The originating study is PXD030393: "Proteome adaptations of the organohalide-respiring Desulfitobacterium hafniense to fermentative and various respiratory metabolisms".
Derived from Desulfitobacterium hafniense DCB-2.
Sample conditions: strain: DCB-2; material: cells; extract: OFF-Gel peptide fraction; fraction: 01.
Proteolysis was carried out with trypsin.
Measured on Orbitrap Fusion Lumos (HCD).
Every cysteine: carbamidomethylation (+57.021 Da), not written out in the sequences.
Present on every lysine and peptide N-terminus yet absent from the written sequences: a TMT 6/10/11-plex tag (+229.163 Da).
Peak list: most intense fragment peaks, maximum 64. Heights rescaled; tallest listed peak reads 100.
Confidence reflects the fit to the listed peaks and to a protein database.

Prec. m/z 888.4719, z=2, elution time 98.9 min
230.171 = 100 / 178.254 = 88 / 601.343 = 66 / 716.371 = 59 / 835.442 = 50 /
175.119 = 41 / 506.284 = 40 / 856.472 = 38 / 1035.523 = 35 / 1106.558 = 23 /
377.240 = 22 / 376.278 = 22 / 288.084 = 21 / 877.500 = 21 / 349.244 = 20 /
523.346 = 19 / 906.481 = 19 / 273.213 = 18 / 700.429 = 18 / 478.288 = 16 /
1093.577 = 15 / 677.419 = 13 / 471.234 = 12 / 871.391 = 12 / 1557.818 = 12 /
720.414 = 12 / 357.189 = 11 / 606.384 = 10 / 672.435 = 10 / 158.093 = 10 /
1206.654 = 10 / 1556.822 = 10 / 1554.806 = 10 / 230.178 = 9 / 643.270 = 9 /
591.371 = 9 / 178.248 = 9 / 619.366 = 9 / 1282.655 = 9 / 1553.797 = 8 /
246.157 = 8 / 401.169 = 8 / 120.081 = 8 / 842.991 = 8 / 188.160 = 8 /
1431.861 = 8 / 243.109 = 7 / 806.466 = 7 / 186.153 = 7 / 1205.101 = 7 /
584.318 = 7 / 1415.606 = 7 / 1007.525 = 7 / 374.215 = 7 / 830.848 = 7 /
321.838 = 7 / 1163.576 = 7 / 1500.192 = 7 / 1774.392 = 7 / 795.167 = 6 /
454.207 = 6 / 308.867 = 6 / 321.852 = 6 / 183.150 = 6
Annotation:
m/z 376.278: y1 +K
m/z 523.346: y2 +F
m/z 377.240: b1 +F
m/z 506.284: b2 +E
m/z 619.366: b3 +L
m/z 720.414: b4 +T
m/z 835.442: b5 +D
m/z 906.481: b6 +A
m/z 1035.523: b7 +E
m/z 1106.558: b8 +A
m/z 606.384: y3-CH4SO
m/z 677.419: y4-CH4SO
m/z 806.466: y5-CH4SO
m/z 877.500: y6-CH4SO
m/z 1093.577: y8-CH4SO
m/z 1206.654: y9-CH4SO
m/z 349.244: a1
m/z 478.288: a2
m/z 591.371: a3
m/z 1007.525: a7
m/z 856.472: parent-CH4SO++
m/z 120.081: imm F
m/z 230.171: whole tag
Leading candidate: FELTDAEAM[+15.9949]FK, very high, 99%
Mods: oxidation on M9 | Formula: C75[13C]8H128N14[15N]2O24S | Precursor mass error: +4.2 ppm | Matched intensity: 47% | Bonds covered: 10 of 10 | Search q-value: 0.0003 | Residues whose order the peaks leave open: none